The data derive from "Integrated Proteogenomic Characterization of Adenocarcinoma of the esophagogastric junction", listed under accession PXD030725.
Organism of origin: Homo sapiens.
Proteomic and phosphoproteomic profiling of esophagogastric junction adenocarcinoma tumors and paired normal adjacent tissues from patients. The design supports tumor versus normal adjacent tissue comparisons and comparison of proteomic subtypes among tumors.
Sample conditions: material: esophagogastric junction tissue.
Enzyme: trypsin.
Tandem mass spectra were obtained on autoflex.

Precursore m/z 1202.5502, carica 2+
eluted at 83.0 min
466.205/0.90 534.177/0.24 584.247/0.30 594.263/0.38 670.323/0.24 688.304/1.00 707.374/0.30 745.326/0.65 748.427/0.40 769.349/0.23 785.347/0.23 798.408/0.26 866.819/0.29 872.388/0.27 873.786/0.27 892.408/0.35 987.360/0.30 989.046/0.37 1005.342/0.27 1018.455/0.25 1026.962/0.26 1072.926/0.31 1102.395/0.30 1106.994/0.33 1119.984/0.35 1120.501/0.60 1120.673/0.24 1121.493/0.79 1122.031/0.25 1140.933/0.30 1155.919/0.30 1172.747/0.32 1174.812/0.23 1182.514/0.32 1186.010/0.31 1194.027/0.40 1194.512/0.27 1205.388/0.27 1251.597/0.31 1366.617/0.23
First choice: QQSAC[Carbamidomethyl]IGGPPNAC[Carbamidomethyl]LDQLQNWF (tentative, 60%)
Neutral mass: 2403.086 Da
Annotated peaks: 466.205 y3 | 594.263 y4 | 688.304 b6 | 745.326 b7 | 1194.027 prec-17(2+)